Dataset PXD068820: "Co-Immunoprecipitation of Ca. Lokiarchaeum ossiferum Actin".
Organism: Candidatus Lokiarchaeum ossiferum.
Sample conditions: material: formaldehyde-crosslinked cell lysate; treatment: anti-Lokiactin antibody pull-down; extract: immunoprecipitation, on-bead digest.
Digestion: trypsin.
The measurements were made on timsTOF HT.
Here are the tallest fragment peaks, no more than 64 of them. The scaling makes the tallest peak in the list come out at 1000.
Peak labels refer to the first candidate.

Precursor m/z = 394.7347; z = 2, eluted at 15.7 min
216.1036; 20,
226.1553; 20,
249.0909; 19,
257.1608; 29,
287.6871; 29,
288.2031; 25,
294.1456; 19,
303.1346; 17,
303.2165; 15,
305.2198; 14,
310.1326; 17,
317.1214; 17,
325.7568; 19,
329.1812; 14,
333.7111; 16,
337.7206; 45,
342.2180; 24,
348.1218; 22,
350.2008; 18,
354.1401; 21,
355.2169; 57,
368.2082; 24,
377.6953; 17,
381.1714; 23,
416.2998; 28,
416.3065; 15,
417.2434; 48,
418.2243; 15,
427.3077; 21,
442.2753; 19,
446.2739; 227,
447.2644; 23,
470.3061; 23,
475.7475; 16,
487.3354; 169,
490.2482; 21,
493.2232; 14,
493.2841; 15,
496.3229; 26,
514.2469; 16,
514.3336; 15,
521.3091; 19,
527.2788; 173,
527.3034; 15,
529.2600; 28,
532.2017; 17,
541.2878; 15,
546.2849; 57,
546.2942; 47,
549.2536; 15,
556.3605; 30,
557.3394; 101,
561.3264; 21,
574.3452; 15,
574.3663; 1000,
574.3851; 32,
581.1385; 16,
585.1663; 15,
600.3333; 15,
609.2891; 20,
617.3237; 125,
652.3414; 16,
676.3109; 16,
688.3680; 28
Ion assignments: 303.2165 is y(2), 416.2998 is y(3), 487.3354 is y(4), 574.3663 is y(5), 287.6871 is y(5)++, 470.3061 is y(4)-NH3, 556.3605 is y(5)-H2O, 557.3394 is y(5)-NH3
Putative IDs:
  DVSALRK, 85%
Chemical formula: C33H61N11O11 | Calculated mass: 787.4552 Da | Precursor error: -0.4 ppm | Explained intensity: 45% | Backbone bonds with an ion: 4 of 6 | Protein match: 50S ribosomal protein L7Ae (NEF87_001280, A0ABY6HNB2) | Neutral mass: 787.455 Da